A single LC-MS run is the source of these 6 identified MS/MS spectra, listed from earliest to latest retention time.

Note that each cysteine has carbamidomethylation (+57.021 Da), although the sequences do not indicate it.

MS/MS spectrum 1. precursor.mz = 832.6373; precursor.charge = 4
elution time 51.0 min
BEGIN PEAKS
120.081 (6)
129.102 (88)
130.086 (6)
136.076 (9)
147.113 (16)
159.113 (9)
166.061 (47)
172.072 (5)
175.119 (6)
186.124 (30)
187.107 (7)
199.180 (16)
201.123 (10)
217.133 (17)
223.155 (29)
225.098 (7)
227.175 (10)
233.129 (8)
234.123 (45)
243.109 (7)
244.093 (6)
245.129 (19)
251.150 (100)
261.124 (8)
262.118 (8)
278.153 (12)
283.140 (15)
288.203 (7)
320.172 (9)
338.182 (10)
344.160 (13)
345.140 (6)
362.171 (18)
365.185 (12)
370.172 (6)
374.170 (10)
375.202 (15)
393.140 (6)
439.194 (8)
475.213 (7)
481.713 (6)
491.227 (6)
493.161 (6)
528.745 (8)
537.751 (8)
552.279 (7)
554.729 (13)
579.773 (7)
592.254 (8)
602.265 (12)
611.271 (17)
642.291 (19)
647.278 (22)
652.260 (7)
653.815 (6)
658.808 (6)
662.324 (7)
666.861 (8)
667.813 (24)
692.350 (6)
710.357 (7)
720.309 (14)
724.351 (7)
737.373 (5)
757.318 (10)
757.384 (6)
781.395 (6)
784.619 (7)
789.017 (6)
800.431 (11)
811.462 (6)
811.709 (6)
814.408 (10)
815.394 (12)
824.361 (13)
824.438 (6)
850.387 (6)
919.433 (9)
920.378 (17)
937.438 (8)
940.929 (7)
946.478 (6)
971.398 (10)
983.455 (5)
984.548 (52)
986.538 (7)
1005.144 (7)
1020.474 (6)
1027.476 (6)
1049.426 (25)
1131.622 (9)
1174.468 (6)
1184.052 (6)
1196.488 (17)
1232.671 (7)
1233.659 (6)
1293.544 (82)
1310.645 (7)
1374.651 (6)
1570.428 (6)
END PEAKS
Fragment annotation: 147.113 is y1, 278.153 is y2, 365.185 is y3, 642.291 is y5, 757.318 is y6, 920.378 is y7, 1049.426 is y8, 1196.488 is y9, 1293.544 is y10, 647.278 is y10^2, 940.929 is y16^2, 251.150 is b2, 338.182 is b3, 552.279 is b5, 937.438 is b9, 537.751 is b10^2, 611.271 is b11^2, 667.813 is b12^2, 724.351 is b13^2, 129.102 is y1-H2O, 130.086 is y1-NH3, 261.124 is y2-NH3, 320.172 is b3-H2O, 662.324 is b6-H2O, 919.433 is b9-H2O, 528.745 is b10-H2O^2, 602.265 is b11-H2O^2, 658.808 is b12-H2O^2, 223.155 is a2, 159.113 is internal-SV-CO, 186.124 is internal-GK, 187.107 is internal-SV, 199.180 is internal-LI-CO, 201.123 is internal-LS, 217.133 is internal-PF-CO, 225.098 is internal-HS, 227.175 is internal-LI, 244.093 is internal-DQ, 245.129 is internal-PF, 374.170 is internal-PFE, 393.140 is internal-YDN, 439.194 is internal-HSVD, 652.260 is internal-PFEYD, 120.081 is F immonium, 136.076 is Y immonium
Best hit: IHSVDQGAEHM[Oxidation]LILSSDGKPFEYDNYSMK [99%]
Share of listed intensity explained: 59%
Protein: E3 ISG15--protein ligase HERC5 (HERC5, Q9UII4)

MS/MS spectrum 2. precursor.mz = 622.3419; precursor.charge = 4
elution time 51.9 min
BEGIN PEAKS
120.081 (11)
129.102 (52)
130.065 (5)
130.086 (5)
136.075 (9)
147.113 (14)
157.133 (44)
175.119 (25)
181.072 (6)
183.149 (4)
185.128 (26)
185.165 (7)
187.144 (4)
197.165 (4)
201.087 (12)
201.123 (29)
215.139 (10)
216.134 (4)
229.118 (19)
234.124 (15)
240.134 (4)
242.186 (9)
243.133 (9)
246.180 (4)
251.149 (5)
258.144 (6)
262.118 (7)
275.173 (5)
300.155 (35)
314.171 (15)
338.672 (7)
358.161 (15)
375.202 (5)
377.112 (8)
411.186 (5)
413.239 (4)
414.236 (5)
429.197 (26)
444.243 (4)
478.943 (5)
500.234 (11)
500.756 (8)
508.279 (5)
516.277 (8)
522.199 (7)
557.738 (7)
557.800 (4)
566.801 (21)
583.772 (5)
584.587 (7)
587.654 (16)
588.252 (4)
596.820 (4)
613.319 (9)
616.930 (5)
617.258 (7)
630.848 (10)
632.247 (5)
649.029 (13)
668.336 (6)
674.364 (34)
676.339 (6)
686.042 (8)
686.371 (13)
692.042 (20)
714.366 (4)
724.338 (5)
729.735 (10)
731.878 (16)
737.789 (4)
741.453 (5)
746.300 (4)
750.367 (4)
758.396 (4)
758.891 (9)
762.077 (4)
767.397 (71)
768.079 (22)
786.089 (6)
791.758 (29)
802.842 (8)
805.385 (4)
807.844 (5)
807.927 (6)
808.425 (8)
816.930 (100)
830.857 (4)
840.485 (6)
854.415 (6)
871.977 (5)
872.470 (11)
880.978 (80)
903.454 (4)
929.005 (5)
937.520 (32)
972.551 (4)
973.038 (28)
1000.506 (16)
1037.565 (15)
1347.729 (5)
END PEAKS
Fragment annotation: 175.119 is y1, 676.339 is y5, 338.672 is y5^2, 805.385 is y6, 516.277 is y8^2, 566.801 is y9^2, 630.848 is y10^2, 1347.729 is y11, 674.364 is y11^2, 731.878 is y12^2, 767.397 is y13^2, 816.930 is y14^2, 880.978 is y15^2, 587.654 is y15^3, 937.520 is y16^2, 973.038 is y17^2, 649.029 is y17^3, 1037.565 is y18^2, 692.042 is y18^3, 729.735 is y19^3, 768.079 is y20^3, 791.758 is y21^3, 185.128 is b2, 300.155 is b3, 413.239 is b4, 613.319 is b6, 557.800 is y9-H2O^2, 758.396 is y13-H2O^2, 758.891 is y13-NH3^2, 807.927 is y14-H2O^2, 808.425 is y14-NH3^2, 871.977 is y15-H2O^2, 872.470 is y15-NH3^2, 929.005 is y16-NH3^2, 157.133 is a2, 187.144 is internal-TL-CO, 201.087 is internal-EA, 201.123 is internal-DL-CO, 215.139 is internal-TL, 216.134 is internal-SK, 229.118 is internal-DL, 242.186 is internal-LK, 243.133 is internal-LE, 314.171 is internal-LEA, 358.161 is internal-DLE, 414.236 is internal-KVAD, 429.197 is internal-ADLE
Best hit: LADLEALKVADSKTLLESERER [99%]
Share of listed intensity explained: 70%
Protein: Ribonuclease H2 subunit A (RNASEH2A, O75792)

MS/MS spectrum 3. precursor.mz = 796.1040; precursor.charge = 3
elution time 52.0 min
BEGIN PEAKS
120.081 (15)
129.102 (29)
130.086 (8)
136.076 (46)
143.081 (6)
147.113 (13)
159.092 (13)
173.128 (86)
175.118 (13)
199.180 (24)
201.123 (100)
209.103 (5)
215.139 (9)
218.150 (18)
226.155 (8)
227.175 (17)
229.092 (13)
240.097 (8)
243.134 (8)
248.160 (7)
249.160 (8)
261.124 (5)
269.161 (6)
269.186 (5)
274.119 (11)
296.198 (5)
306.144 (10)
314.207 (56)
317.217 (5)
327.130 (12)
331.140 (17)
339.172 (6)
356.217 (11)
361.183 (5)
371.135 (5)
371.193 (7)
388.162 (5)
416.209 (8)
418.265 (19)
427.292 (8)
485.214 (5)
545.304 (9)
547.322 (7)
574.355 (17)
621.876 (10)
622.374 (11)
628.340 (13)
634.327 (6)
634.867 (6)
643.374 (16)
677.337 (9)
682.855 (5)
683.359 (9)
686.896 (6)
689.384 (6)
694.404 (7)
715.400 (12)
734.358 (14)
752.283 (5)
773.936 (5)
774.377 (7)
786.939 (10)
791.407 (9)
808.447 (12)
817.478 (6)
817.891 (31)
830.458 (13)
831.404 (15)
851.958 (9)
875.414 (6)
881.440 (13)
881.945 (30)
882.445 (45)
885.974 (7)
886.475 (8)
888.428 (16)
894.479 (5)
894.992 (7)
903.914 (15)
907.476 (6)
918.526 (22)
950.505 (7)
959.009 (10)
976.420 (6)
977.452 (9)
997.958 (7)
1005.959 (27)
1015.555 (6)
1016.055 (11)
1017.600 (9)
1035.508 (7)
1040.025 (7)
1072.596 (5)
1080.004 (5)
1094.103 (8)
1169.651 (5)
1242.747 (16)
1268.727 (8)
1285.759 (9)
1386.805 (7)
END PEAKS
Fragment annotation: 147.113 is y1, 218.150 is y2, 317.217 is y3, 418.265 is y4, 574.355 is y6, 689.384 is y7, 817.478 is y8, 918.526 is y9, 1017.600 is y10, 1285.759 is y12, 643.374 is y12^2, 686.896 is y13^2, 715.400 is y14^2, 808.447 is y15^2, 851.958 is y16^2, 201.123 is b2, 314.207 is b3, 427.292 is b4, 129.102 is y1-H2O, 130.086 is y1-NH3, 1268.727 is y12-NH3, 634.867 is y12-NH3^2, 907.476 is y17-NH3^2, 296.198 is b3-H2O, 173.128 is a2, 331.140 is internal-SWG, 356.217 is internal-IIE, 371.193 is internal-IEQ, 159.092 is W immonium
Best hit: TVIIEQSWGSPK[Carbamyl]VTKDGVTVAK [85%] / [Carbamyl]-TVIIEQSWGSPKVTKDGVTVAK [10%]
The doubt is over which residue is modified.
Share of listed intensity explained: 41%
Protein: 60 kDa heat shock protein, mitochondrial (HSPD1, P10809)

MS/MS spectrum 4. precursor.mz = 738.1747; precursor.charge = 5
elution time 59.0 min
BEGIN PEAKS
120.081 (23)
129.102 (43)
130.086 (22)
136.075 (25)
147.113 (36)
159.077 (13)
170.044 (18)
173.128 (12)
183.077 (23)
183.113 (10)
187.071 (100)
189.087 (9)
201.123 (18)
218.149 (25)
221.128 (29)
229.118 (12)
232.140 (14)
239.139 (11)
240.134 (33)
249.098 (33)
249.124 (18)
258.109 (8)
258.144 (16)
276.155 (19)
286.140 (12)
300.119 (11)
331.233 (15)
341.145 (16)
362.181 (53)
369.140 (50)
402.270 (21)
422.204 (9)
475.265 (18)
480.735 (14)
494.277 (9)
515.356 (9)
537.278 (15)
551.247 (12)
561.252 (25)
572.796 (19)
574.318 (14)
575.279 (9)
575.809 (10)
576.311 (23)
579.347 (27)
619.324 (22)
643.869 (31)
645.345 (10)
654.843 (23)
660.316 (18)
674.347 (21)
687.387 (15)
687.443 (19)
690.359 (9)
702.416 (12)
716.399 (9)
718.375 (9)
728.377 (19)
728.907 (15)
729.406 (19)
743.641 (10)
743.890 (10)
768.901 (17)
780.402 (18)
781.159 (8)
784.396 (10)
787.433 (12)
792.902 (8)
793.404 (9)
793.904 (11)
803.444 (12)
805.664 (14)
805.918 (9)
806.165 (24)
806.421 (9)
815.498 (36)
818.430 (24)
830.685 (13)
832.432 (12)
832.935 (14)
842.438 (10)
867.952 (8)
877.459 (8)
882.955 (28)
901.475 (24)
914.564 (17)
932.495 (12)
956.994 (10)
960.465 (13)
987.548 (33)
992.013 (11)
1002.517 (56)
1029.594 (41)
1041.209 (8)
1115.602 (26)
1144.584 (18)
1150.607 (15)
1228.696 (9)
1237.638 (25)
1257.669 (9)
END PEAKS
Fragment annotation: 147.113 is y1, 276.155 is y2, 574.318 is y5, 702.416 is y6, 815.498 is y7, 987.548 is y9, 494.277 is y9^2, 1150.607 is y10, 575.809 is y10^2, 1237.638 is y11, 619.324 is y11^2, 654.843 is y12^2, 728.377 is y13^2, 792.902 is y14^2, 842.438 is y15^2, 690.359 is y31^5, 183.077 is b2, 369.140 is b4, 129.102 is y1-H2O, 130.086 is y1-NH3, 258.144 is y2-H2O, 882.955 is y16-H2O^2, 551.247 is b6-H2O, 793.904 is b15-H2O^2, 341.145 is a4, 258.109 is internal-AGE, 286.140 is internal-GEV, 120.081 is F immonium, 136.075 is Y immonium, 793.404 is y14^2 13C
Best hit: [Gln->pyro-Glu]-QAGEVTFADAHRPKLNEGVVEFASYGDLKNAIEK [90%]
Share of listed intensity explained: 32%
Protein: Serine/arginine-rich splicing factor 5 (SRSF5, Q13243)

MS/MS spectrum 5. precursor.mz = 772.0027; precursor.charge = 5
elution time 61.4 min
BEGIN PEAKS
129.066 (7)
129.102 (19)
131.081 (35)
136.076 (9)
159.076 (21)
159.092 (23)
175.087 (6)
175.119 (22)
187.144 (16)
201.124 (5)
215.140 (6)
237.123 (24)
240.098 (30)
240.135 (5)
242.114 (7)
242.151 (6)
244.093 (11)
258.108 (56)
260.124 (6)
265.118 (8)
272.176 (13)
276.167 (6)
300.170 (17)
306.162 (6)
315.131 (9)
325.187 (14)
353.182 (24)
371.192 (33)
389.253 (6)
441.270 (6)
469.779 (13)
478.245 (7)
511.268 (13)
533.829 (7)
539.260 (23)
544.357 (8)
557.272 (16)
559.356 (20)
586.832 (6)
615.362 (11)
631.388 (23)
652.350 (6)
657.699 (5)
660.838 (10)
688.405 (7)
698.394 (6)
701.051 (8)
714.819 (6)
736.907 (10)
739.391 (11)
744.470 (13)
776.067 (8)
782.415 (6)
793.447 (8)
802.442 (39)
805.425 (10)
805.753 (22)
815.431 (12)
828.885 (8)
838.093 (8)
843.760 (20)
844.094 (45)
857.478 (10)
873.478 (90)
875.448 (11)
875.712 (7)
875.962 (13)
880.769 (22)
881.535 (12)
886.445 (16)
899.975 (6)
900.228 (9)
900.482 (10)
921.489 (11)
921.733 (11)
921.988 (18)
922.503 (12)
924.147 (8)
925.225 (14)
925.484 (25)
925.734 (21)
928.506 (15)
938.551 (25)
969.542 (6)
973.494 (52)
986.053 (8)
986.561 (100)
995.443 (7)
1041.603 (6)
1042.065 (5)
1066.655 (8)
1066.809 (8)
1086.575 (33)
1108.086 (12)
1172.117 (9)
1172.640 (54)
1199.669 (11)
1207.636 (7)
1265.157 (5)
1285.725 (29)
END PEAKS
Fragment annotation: 175.119 is y1, 544.357 is y5, 631.388 is y6, 744.470 is y7, 881.535 is y8, 441.270 is y8^2, 938.551 is y9, 469.779 is y9^2, 1066.655 is y10, 533.829 is y10^2, 615.362 is y11^2, 736.907 is y13^2, 793.447 is y14^2, 857.478 is y15^2, 921.988 is y16^2, 986.053 is y17^2, 657.699 is y17^3, 1108.086 is y19^2, 1172.117 is y20^2, 1207.636 is y21^2, 805.425 is y21^3, 1265.157 is y22^2, 843.760 is y22^3, 886.445 is y23^3, 924.147 is y24^3, 159.076 is b2, 260.124 is b3, 973.494 is b9, 1086.575 is b10, 1199.669 is b11, 1042.065 is y18-NH3^2, 242.114 is b3-H2O, 478.245 is b9-H2O^2, 131.081 is a2, 242.151 is internal-GLA, 315.131 is internal-QDA, 353.182 is internal-EQL-H2O, 371.192 is internal-EQL, 136.076 is Y immonium, 805.753 is y21^3 13C, 844.094 is y22^3 13C
Best hit: SATVTRLEDLLQDAQDEKEQLNEYKGHLSGLAKR [99%]
Share of listed intensity explained: 39%
Protein: Plectin (PLEC, Q15149)

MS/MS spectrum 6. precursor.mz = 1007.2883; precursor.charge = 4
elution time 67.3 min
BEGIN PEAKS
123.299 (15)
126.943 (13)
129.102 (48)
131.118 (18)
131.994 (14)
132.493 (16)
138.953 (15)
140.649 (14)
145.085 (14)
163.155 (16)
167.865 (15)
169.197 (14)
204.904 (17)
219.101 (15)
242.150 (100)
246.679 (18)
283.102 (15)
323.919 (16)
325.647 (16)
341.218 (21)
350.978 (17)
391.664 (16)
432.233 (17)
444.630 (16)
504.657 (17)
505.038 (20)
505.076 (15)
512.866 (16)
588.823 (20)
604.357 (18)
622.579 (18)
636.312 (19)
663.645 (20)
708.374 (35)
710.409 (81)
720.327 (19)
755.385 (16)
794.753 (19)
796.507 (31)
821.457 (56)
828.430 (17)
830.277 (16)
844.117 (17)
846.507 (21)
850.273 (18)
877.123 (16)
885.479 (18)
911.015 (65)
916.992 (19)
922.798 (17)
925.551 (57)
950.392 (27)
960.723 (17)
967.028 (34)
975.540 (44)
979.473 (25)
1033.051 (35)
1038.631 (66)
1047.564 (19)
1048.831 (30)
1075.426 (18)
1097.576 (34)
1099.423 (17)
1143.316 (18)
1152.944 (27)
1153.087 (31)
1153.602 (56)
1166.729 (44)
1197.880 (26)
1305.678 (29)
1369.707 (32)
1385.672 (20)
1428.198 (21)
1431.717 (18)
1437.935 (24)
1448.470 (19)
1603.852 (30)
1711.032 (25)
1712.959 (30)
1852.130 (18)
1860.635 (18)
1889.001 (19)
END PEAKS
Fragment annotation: 796.507 is y7, 925.551 is y8, 1038.631 is y9, 1166.729 is y10, 911.015 is y16^2, 975.540 is y17^2, 1033.051 is y18^2, 1097.576 is y19^2, 1369.707 is y24^2, 242.150 is b2, 341.218 is b3, 708.374 is b6, 821.457 is b7, 1047.564 is b9, 916.992 is b16^2, 967.028 is y17-NH3^2, 1153.087 is y20-NH3^2
Best hit: LQVTEHLPEKIESSLQEDEPENDAKKIEALLNLPR [90%]
Share of listed intensity explained: 35%
Protein: Complex I assembly factor TIMMDC1, mitochondrial (TIMMDC1, Q9NPL8)

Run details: This sample is of Homo sapiens origin. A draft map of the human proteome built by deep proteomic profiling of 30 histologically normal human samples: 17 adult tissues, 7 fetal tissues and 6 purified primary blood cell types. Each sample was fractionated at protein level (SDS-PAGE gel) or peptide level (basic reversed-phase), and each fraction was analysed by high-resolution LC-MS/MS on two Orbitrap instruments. Recorded for this sample: clinical group: histologically normal; time: fetal; material: ovary; extract: basic reversed-phase peptide fractionation; method: basic reversed-phase fractionation, LTQ Orbitrap Elite; fraction: 22. Enzyme used for proteolysis: trypsin. Tandem mass spectra were obtained by HCD.